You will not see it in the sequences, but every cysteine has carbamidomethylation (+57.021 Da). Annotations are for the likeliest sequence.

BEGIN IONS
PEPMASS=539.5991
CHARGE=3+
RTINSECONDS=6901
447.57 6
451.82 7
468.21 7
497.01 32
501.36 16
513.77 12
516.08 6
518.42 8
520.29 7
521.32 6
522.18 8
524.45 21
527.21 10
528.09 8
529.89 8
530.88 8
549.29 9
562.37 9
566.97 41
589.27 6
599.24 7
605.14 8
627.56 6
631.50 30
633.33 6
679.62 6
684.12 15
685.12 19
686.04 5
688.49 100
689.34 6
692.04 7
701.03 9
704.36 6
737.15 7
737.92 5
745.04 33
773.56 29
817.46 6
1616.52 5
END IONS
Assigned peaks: 527.21 -> y4; 451.82 -> y7 2+ +EFV; 501.36 -> y8 2+ +V; 566.97 -> y9 2+ +M; 631.50 -> y10 2+ +E; 688.49 -> y11 2+ +N; 745.04 -> y12 2+ +L; 516.08 -> y13 3+ +G; 468.21 -> b5-NH3; 599.24 -> b6-NH3; 773.56 -> y13 2+ or y6
Top hit: AGLNEMVEFVTHNR - firm
Calculated monoisotopic mass: 1615.7777 Da; Intensity explained: 52%; Backbone bonds with an ion: 8 of 13; Residues the ladder does not order: E8-V10, T11-R14

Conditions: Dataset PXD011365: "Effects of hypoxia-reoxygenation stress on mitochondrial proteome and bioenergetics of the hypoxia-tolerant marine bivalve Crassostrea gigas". The sample derives from Magallana gigas. The sample: material: gill mitochondria; extract: phosphoprotein-enriched mitochondrial proteins. Proteolysis: trypsin. The peptide ions were fragmented by CID. Expect fragment mass errors of up to 0.5 m/z.